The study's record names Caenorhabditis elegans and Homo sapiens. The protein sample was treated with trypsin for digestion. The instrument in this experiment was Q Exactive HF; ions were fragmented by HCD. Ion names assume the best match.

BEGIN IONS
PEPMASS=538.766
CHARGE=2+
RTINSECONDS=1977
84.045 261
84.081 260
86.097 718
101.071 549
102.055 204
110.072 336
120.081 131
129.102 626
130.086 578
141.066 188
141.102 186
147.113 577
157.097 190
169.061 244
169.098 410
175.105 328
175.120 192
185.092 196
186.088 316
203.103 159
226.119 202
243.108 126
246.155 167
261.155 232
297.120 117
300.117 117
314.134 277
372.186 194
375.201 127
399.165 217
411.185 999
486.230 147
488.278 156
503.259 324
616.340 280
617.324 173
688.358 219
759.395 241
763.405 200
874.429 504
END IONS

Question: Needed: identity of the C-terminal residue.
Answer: R = arginine.

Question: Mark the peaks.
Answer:
| m/z | ion |
|---|---|
| 175.120 | y1 +R |
| 246.155 | y2 +A |
| 375.201 | y3 +E |
| 488.278 | y4 +I |
| 617.324 | y5 +E |
| 688.358 | y6 +A |
| 759.395 | y7 +A |
| 874.429 | y8 +D |
| 203.103 | b2 +TT |
| 185.092 | b2-H2O |
| 300.117 | b3-H2O |
| 175.105 | a2 |
| 84.045 | imm(E-H2O) |
| 86.097 | imm(L/I) |
| 102.055 | imm(E) |

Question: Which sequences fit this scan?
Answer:
* TTDAAEIEAR (firm)

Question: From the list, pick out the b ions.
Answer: b2.

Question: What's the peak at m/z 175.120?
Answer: The ion observed at m/z 175.120 is y1. It represents the last residue (R), charge 1+.

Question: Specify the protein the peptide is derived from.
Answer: RRM domain-containing protein (drr-2, O45781, Caenorhabditis elegans), residues 181 to 190.

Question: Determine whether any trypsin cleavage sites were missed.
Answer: Zero.